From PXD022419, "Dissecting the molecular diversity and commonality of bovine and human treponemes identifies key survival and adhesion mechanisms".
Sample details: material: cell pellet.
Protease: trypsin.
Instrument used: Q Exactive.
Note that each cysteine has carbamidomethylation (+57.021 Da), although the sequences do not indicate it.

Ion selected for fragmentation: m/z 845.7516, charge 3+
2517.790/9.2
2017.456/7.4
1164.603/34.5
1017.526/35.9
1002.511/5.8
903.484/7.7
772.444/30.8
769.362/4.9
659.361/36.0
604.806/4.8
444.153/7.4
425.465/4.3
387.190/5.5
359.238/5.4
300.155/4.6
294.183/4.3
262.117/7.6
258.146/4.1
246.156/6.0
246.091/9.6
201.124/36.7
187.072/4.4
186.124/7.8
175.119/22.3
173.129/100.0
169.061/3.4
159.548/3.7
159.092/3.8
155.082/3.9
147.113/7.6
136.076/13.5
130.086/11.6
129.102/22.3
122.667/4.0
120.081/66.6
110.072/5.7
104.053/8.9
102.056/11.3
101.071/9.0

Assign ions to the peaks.
175.119 y1 +R; 246.156 y2 +A; 359.238 y3 +I; 659.361 y5 +NW; 772.444 y6 +I; 903.484 y7 +M; 1017.526 y8 +N; 1164.603 y9 +F; 201.124 b2 +SL; 258.146 b3 +G; 387.190 b4 +E; 173.129 a2; 169.061 internal GE-H2O; 186.124 internal GK; 187.072 internal GE; 246.091 internal NM; 262.117 internal FN; 300.155 internal LGE; 102.056 immonium E; 104.053 immonium M; 120.081 immonium F; 159.092 immonium W

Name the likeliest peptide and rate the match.
SLGEIGKNDNDEVFNMINWIAR (confident, 99%)

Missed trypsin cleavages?
Yes, 1; the enzyme did not cut after K7.

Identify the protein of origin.
HEAT repeat domain-containing protein (HMPREF9195_01524, A0AA87NPX7, Treponema medium), residues 156 to 177.

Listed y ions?
y1, y2, y3, y5, y6, y7, y8 and y9.

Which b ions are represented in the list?
b2, b3 and b4.